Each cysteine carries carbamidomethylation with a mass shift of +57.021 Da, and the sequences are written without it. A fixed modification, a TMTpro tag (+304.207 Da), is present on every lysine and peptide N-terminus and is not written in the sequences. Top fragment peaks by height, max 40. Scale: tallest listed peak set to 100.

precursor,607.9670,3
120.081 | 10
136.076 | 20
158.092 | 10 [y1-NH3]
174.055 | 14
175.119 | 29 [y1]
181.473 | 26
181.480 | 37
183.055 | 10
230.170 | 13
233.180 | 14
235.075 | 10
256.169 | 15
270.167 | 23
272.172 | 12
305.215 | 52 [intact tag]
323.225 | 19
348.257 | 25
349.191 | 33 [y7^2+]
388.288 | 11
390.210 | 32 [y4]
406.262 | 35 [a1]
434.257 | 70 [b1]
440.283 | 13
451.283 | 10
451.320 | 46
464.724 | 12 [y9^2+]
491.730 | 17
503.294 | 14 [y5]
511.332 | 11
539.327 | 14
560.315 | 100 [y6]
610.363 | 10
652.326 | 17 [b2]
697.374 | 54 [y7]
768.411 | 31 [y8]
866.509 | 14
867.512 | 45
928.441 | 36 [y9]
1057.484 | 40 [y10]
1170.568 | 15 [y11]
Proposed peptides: {"EW[Dioxidation]IECAHGIGGTR": "90%"}
Explained intensity: 57%
Bonds covered: 10 of 12
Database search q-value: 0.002
Measured neutral mass: 1820.879 Da
Residues the ladder does not order: G10-T12

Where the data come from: Organisms in this study: Homo sapiens and Mus musculus. The sample: run type: fraction series; material: hippocampus; tmt channels: wild type and Crbn knockout mice (4 each); fraction: 7. The sample was digested using trypsin. Acquisition: HCD on Orbitrap Eclipse.